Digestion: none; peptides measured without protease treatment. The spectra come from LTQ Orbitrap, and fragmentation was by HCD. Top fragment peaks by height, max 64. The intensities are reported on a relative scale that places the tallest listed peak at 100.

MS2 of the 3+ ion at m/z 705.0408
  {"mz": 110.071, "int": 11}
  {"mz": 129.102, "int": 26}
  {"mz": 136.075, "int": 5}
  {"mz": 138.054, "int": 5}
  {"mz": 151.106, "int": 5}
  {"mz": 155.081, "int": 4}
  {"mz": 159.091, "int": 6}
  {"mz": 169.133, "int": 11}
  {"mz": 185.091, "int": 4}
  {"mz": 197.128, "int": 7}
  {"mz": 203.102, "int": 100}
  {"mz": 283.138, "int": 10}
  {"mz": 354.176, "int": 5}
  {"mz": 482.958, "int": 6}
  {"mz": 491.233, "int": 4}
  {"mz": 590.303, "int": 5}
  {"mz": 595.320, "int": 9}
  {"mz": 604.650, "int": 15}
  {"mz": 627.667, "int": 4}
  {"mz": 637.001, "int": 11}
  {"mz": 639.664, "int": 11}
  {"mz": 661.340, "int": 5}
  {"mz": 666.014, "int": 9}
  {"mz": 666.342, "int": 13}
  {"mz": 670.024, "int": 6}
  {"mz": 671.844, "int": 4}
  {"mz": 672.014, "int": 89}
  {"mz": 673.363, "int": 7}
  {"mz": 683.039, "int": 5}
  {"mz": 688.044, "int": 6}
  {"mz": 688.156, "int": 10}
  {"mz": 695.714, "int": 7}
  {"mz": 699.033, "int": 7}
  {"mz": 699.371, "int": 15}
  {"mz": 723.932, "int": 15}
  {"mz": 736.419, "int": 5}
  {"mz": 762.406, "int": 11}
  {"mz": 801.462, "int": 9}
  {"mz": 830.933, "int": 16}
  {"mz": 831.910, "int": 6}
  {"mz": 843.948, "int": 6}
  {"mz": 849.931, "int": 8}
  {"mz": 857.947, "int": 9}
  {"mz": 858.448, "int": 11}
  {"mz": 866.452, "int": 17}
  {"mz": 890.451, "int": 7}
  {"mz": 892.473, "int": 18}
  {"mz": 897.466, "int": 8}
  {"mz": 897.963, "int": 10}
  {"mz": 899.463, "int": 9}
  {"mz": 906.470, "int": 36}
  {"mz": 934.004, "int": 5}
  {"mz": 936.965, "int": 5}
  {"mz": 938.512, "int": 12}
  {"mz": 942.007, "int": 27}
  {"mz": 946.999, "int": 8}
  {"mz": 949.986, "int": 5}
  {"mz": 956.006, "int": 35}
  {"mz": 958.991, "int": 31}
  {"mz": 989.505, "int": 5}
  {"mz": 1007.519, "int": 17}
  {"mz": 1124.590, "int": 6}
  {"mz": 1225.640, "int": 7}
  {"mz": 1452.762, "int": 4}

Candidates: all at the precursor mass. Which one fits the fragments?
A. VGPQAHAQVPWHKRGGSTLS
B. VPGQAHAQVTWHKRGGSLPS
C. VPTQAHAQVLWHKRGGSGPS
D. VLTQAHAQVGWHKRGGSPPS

Select B (VPGQAHAQVTWHKRGGSLPS). A count of matched b and y ions gives 9 for A, 18 for B, 5 for C and 3 for D.

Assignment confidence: firm, 99%
Identified fragments: imm. H = 110.07, int PG = 155.08, imm. W = 159.09, a_2 = 169.13, y_2-H2O = 185.09, b_2 = 197.13, y_2 = 203.10, int PGQ = 283.14, int PGQA = 354.18, int PGQAH = 491.23, b_6 = 590.30, y_18+++ = 639.66, b_7 = 661.34, y_19+++ = 672.01, y_7 = 673.36, prec-H2O+++ = 699.03, prec-H2O+++ 13C = 699.37, y_14++ = 762.41, y_8 = 801.46, y_15++ = 830.93, y_16-NH3++ = 857.95, y_16-NH3++ 13C = 858.45, y_16++ = 866.45, b_17-H2O++ = 890.45, b_17++ = 899.46, y_9 = 938.51, b_18-H2O++ = 947.00, y_18-H2O++ = 949.99, b_18++ = 956.01, y_18++ = 958.99, b_10 = 989.51, y_19++ = 1007.52, y_10 = 1124.59, y_11 = 1225.64, y_13 = 1452.76